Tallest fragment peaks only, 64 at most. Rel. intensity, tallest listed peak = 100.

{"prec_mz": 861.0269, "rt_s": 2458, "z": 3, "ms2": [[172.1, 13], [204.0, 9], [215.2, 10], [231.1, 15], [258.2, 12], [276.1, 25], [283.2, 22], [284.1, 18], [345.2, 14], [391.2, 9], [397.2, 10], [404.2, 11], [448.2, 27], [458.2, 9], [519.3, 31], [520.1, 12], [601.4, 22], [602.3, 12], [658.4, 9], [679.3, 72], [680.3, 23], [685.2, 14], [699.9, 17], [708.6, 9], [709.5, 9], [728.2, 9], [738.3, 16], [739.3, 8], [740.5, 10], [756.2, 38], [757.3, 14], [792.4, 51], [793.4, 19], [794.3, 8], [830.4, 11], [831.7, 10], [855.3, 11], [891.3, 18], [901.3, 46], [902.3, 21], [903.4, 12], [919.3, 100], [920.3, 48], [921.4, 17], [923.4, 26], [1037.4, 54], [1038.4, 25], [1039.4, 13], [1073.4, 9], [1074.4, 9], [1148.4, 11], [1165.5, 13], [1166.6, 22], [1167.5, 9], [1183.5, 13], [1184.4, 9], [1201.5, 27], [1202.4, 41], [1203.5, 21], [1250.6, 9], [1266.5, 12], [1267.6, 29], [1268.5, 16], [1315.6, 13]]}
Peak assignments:
231.1,a2
276.1,y2
391.2,y3
448.2,y4
519.3,y5
520.1,y5 isotope
658.4,b11++
679.3,y6
680.3,y6 isotope
685.2,b5
699.9,b12-H2O++
708.6,b12++
728.2,a6
738.3,b6-H2O
739.3,b6-H2O isotope
756.2,b6
757.3,b6 isotope
792.4,y7
793.4,y7 isotope
831.7,y15++
855.3,precursor-H2O+++
901.3,b7-H2O
902.3,b7-H2O isotope
919.3,b7
920.3,b7 isotope
923.4,y8
1037.4,y9
1038.4,y9 isotope
1073.4,b9
1148.4,y10-NH3
1165.5,y10
1202.4,b10
1203.5,b10 isotope
1266.5,y11
1315.6,b11
Match: EEC(+57.02)EHAYPGQ(+0.98)ITQNMLC(+57.02)AGDEK - 0.50; else EEC(+57.02)EHAYPGQITQ(+0.98)NMLC(+57.02)AGDEK - 0.25; else EEC(+57.02)EHAYPGQITQN(+0.98)MLC(+57.02)AGDEK - 0.10; else something unlisted - 0.15
Source protein: Kallikrein-6 (KLK6, Q92876); Protein's organism: Homo sapiens

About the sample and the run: In terms of species, the sample is from Homo sapiens. CSF (1 mL) taken before anesthetic administration, centrifuged within one hour, stored at -80 °C; label-free LC-MS/MS on an Orbitrap Fusion Lumos. Recorded for this sample: material: cerebrospinal fluid; clinical group: non-pregnant. The digest was prepared with trypsin. These are HCD spectra acquired on Orbitrap Fusion Lumos. Low-resolution MS/MS; allow 0.5 m/z on fragment masses.